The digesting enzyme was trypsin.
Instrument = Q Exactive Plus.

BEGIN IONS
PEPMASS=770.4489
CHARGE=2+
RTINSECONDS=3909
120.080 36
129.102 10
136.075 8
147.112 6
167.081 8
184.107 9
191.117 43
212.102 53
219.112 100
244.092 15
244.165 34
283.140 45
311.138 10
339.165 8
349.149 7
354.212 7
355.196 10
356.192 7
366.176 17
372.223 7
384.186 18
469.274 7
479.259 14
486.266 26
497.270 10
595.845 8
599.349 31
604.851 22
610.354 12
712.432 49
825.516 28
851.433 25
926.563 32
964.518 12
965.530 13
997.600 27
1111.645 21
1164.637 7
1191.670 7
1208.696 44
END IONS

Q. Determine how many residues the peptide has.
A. Its length is 14 residues.

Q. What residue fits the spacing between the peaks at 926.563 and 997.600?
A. The step is 71.037; alanine (A) has residue mass 71.037 and matches it.

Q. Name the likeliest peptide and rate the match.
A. FALPNATILLNQPK
ID confidence: 99%
Alternatives: none

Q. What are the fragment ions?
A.
- 219.112: b2
- 212.102: int PN
- 712.432: y6
- 283.140: int PNA
- 1208.696: y11
- 191.117: a2
- 120.080: F immonium
- 244.165: y2
- 926.563: y8
- 599.349: y5
- 825.516: y7
- 997.600: y9
- 486.266: y4
- 604.851: y11(2+)
- 1111.645: y10
- 384.186: int PNAT
- 610.354: int PNATIL
- 129.102: y1-H2O
- 497.270: int PNATI
- 355.196: y3-NH3
- 184.107: int PN-CO
- 595.845: y11-H2O(2+)
- 469.274: int LLNQ
- 1191.670: y11-NH3
- 356.192: int LNQ
- 372.223: y3
- 354.212: y3-H2O
- 147.112: y1

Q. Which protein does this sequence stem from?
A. ATP-dependent Clp protease proteolytic subunit (PTTT1_LOCUS45528, A0A8J9TC99), residues 107 to 120.